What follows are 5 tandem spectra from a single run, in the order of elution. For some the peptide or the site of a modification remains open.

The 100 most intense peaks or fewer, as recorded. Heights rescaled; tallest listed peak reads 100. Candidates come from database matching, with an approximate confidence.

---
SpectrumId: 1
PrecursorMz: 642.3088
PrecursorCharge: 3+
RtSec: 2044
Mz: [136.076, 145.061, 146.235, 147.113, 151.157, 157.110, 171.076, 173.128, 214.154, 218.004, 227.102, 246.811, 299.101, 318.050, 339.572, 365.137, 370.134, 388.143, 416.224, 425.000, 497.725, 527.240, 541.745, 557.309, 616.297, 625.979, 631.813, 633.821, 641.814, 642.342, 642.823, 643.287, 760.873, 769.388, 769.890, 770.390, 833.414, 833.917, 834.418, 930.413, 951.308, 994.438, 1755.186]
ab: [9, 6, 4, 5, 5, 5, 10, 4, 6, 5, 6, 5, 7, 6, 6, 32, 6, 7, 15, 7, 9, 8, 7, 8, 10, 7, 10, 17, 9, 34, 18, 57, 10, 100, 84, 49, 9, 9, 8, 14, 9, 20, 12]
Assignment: GDSGAP(ox)GERGPP(ox)GTAGIP(ox)GAR, 0.35
Ion assignments: 769.388 (y(16)++); 769.890 (y(16)++ M+1); 770.390 (y(16)++ M+2); 416.224 (y(4)); 760.873 (y(16)-NH3++); 833.414 (y(18)++); 833.917 (y(18)++ M+1); 834.418 (y(18)++ M+2); 388.143 (b(5)); 299.101 (b(4)-H2O); 370.134 (b(5)-H2O); 145.061 (a(2)); 157.110 (y(1)-H2O)

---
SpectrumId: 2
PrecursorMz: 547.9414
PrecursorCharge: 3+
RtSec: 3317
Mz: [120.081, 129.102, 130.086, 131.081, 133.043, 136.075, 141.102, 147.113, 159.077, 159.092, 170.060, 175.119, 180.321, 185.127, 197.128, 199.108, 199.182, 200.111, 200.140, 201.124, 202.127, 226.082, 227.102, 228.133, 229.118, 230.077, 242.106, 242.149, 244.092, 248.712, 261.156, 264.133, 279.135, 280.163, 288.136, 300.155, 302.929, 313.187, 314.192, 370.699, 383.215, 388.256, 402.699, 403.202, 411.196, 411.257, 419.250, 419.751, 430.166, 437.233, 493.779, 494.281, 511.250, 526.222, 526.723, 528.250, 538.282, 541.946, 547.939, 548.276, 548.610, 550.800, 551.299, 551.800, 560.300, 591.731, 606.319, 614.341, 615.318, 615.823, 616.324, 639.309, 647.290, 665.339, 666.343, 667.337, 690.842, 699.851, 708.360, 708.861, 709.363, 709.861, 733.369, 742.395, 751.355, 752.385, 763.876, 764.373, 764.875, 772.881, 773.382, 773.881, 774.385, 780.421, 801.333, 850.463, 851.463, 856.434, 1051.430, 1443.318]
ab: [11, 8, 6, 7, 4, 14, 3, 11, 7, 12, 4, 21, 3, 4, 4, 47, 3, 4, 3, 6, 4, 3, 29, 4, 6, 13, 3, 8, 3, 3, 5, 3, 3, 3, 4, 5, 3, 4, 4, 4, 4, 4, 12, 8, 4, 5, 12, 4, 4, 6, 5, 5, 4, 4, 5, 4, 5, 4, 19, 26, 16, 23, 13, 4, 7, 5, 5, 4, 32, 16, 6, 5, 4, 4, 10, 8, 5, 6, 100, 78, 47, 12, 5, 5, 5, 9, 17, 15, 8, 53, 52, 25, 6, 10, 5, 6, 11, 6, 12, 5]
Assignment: PEWENLNQSNVRR, 0.99
Mods: none; Calculated monoisotopic mass: 1640.8019 Da; Mass error: +0.3 ppm; Share of listed intensity explained: 67%; Protein match: Solute carrier family 12 member 5 (Slc12a5, Q91V14); Location: 1059-1071
Ion assignments: 708.360 (y(11)++); 708.861 (y(11)++ M+1); 772.881 (y(12)++); 773.382 (y(12)++ M+1); 199.108 (a(2)); 709.363 (y(11)++ M+2); 615.318 (y(10)++); 227.102 (b(2)); 548.276 (parent+++ M+1); 773.881 (y(12)++ M+2); 550.800 (y(9)++); 175.119 (y(1)); 547.939 (parent+++); 763.876 (y(12)-H2O++); 548.610 (parent+++ M+2); 615.823 (y(10)++ M+1); 764.373 (y(12)-H2O++ M+1); 551.299 (y(9)++ M+1); 159.092 (imm W); 709.861 (y(11)++ M+3); 764.875 (y(12)-H2O++ M+2); 699.851 (y(11)-NH3++); 616.324 (y(10)++ M+2); 437.233 (y(7)++); 774.385 (y(12)++ M+3); 856.434 (y(7)-NH3); 493.779 (y(8)++); 742.395 (y(6)-NH3); 606.319 (y(10)-H2O++); 494.281 (y(8)++ M+1); 551.800 (y(9)++ M+2); 614.341 (y(5)-NH3); 200.111 (a(2) M+1); 228.133 (internal NL); 226.082 (internal EN-H2O); 244.092 (internal EN); 200.140 (internal NL-CO)

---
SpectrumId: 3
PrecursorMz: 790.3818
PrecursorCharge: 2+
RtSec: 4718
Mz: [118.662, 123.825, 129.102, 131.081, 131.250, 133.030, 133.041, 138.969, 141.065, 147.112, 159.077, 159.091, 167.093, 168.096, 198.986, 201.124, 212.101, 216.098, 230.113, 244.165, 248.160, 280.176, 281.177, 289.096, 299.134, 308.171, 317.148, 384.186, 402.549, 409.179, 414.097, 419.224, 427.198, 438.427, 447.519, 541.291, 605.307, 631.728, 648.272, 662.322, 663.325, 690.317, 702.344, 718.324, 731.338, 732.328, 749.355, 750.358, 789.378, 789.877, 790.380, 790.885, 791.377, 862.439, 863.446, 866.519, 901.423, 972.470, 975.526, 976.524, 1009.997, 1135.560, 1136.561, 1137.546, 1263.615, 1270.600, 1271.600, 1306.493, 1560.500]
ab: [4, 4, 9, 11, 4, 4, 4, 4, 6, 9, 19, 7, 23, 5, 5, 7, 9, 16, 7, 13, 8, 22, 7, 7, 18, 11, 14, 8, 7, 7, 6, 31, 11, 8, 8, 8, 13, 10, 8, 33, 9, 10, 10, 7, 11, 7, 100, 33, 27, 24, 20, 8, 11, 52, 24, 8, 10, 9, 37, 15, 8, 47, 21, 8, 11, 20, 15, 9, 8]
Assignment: SAGTQC(cam)LISGWGNTK, 0.99
Mods: carbamidomethylation on C6; Calculated monoisotopic mass: 1578.7460 Da; Mass error: +1.9 ppm; Share of listed intensity explained: 67%; Protein match: Serine protease 1 (PRSS1, P00760); Location: 134-148; Termini: one end was not made by the enzyme
Ion assignments: 749.355 (y(7)); 862.439 (y(8)); 1135.560 (y(10)); 975.526 (y(9)); 662.322 (y(6)); 750.358 (y(7) M+1); 419.224 (y(4)); 863.446 (y(8) M+1); 1136.561 (y(10) M+1); 790.380 (parent++); 159.077 (b(2)); 299.134 (b(4)-H2O); 216.098 (b(3)); 976.524 (y(9) M+1); 317.148 (b(4)); 605.307 (y(5)); 427.198 (b(5)-H2O); 131.081 (a(2)); 1263.615 (y(11)); 731.338 (y(7)-H2O); 702.344 (y(13)-H2O++); 901.423 (b(9)-NH3); 663.325 (y(6) M+1); 129.102 (y(1)-H2O); 147.112 (y(1)); 212.101 (internal TQ-H2O); 248.160 (y(2)); 790.885 (parent++ M+1); 201.124 (internal IS); 732.328 (y(7)-NH3); 718.324 (b(7)); 289.096 (internal QC(cam)); 230.113 (internal TQ); 159.091 (imm W); 141.065 (b(2)-H2O); 133.041 (imm C(cam))

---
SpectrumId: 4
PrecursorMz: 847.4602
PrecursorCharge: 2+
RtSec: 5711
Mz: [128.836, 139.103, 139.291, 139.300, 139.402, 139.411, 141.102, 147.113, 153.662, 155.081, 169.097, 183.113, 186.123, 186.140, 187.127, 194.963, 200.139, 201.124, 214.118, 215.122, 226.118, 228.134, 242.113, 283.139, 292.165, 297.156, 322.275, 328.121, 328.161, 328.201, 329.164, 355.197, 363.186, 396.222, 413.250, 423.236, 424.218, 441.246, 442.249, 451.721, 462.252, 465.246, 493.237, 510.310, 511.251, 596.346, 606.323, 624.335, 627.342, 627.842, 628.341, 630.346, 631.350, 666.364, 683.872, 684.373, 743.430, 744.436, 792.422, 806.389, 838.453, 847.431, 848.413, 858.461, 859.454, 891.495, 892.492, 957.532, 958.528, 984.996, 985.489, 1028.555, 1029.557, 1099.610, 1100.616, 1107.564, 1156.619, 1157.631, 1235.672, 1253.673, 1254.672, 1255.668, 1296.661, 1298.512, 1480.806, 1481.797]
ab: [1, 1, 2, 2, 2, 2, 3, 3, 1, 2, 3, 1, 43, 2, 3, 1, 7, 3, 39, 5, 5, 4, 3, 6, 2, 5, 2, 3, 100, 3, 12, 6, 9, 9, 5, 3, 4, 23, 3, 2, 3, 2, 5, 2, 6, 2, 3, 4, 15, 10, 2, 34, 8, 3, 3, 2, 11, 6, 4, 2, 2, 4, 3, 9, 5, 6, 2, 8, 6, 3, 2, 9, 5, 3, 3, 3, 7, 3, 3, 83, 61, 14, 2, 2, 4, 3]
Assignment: (cam)-GVNLPGAAVDLPAVSEK, 0.70
Ion assignments: 328.161 (b(3)); 1253.673 (y(13)); 1254.672 (y(13) M+1); 186.123 (a(2)); 214.118 (b(2)); 630.346 (y(6)); 441.246 (b(4)); 627.342 (y(13)++); 1255.668 (y(13) M+2); 329.164 (b(3) M+1); 743.430 (y(7)); 627.842 (y(13)++ M+1); 1028.555 (y(10)); 363.186 (y(3)); 858.461 (y(8)); 396.222 (internal PGAAV); 957.532 (y(9)); 631.350 (y(6) M+1); 1156.619 (y(12)); 200.139 (internal NL-CO); 958.528 (y(9) M+1); 511.251 (internal PGAAVD); 355.197 (internal PAVS); 744.436 (y(7) M+1); 1029.557 (y(10) M+1); 297.156 (internal PGAA); 226.118 (internal PGA); 413.250 (a(4)); 215.122 (b(2) M+1); 424.218 (b(4)-NH3); 228.134 (internal NL); 1480.806 (y(15)); 1157.631 (y(12) M+1); 1481.797 (y(15) M+1); 683.872 (y(14)++); 1100.616 (y(11) M+1); 442.249 (b(4) M+1); 1099.610 (y(11)); 187.127 (a(2) M+1); 423.236 (b(4)-H2O); 141.102 (internal PA-CO); 169.097 (internal PA); 462.252 (y(4)); 1235.672 (y(13)-H2O); 147.113 (y(1)); 666.364 (b(7)); 684.373 (y(14)++ M+1); 628.341 (y(13)++ M+2); 838.453 (parent-H2O++); 155.081 (internal PG)

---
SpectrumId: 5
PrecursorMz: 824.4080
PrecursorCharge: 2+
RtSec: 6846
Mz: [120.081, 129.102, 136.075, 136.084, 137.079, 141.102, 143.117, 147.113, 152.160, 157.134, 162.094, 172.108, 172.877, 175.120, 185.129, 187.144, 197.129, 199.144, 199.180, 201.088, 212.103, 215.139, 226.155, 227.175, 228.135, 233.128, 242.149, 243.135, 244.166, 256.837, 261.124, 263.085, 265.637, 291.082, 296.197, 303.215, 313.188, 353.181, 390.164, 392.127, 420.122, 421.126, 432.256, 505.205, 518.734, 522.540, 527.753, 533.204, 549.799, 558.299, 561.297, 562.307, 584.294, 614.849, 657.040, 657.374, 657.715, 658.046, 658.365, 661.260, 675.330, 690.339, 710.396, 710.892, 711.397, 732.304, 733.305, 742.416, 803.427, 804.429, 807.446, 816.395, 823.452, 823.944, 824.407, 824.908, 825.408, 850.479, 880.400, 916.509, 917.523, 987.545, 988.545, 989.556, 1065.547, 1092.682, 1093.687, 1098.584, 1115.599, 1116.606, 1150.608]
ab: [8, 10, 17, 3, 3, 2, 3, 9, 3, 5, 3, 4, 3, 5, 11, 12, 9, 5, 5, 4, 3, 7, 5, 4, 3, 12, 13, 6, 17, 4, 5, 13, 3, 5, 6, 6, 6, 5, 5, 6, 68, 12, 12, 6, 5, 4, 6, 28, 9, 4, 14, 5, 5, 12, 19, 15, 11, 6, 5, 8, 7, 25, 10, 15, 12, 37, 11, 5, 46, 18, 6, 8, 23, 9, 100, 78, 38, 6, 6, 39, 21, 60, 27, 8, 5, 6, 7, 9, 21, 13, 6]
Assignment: C(pyrocam)FELQALLEEERK, 0.75
Ion assignments: 824.407 (parent++); 824.908 (parent++ M+1); 420.122 (b(3)); 987.545 (y(8)); 803.427 (y(6)); 916.509 (y(7)); 825.408 (parent++ M+2); 732.304 (b(6)); 533.204 (b(4)); 988.545 (y(8) M+1); 690.339 (y(5)); 1115.599 (y(9)); 804.429 (y(6) M+1); 561.297 (y(4)); 1116.606 (y(9) M+1); 263.085 (a(2)); 242.149 (internal LQ); 614.849 (y(10)++); 432.256 (y(3)); 421.126 (b(3) M+1); 733.305 (b(6) M+1); 185.129 (internal AL); 129.102 (y(1)-H2O); 1098.584 (y(9)-NH3); 549.799 (y(9)-NH3++); 147.113 (y(1)); 661.260 (b(5)); 120.081 (imm F); 989.556 (y(8) M+2); 215.139 (internal EL-CO); 303.215 (y(2)); 243.135 (internal EL); 313.188 (internal LQA); 392.127 (a(3)); 291.082 (b(2)); 199.180 (internal LL-CO); 157.134 (internal AL-CO); 558.299 (y(9)++); 227.175 (internal LL)

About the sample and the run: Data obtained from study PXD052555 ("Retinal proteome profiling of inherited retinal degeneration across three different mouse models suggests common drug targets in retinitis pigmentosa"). The sample material stems from Mus musculus. Retinal proteomes of inherited retinal degeneration mouse models were compared with age- and sex-matched wild-type mice to find shared disease pathways and possible drug targets in retinitis pigmentosa. This set holds the rd10 cohort reared in darkness to postnatal day 28, then moved to cyclic light and sampled at postnatal day 38, with 6 rd10 and 6 wild-type retinas analysed by data-dependent acquisition. Peptides were generated by digestion with trypsin. For these measurements the instrument was Q Exactive and fragmentation was done by HCD.